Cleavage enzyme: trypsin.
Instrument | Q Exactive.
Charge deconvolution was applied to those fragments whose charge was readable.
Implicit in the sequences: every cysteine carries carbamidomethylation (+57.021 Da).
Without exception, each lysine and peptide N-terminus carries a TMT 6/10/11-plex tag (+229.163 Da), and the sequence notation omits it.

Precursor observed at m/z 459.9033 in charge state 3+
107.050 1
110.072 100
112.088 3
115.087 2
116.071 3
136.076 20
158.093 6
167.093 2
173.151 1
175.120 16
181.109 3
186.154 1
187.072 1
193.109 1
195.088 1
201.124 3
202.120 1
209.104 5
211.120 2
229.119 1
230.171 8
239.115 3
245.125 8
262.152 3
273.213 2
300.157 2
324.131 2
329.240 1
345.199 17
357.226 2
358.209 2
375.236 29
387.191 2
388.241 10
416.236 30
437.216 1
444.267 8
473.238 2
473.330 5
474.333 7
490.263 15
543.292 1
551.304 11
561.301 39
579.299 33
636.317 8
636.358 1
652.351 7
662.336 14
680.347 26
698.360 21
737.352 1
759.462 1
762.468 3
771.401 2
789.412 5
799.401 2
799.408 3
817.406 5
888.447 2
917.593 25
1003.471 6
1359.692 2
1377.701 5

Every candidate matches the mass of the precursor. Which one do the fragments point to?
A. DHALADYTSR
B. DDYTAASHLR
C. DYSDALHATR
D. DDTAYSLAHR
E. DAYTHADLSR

E.

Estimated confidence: 0.99
Annotated peaks: {"110.072": "immonium H", "112.088": "immonium R-NH3", "136.076": "immonium Y", "158.093": "y1-NH3", "175.120": "y1", "181.109": "int(HA-CO)", "187.072": "int(AD)", "201.124": "int(LS)", "209.104": "int(HA)", "211.120": "int(TH-CO)", "229.119": "int(DL)", "230.171": "tag ion", "239.115": "int(TH)", "245.125": "y2-NH3", "262.152": "y2", "300.157": "int(ADL)", "324.131": "int(HAD)", "345.199": "b1", "357.226": "y3-H2O", "358.209": "y3-NH3", "375.236": "y3", "387.191": "int(ADLS)", "388.241": "a2", "416.236": "b2", "437.216": "int(HADL)", "473.238": "y4-NH3", "490.263": "y4", "543.292": "y5-H2O", "551.304": "a3", "561.301": "y5", "579.299": "b3", "652.351": "a4", "662.336": "b4-H2O", "680.347": "b4", "698.360": "y6", "789.412": "a5", "799.401": "b5-H2O", "799.408": "y7", "817.406": "b5", "888.447": "b6", "1003.471": "b7", "1377.701": "precursor"}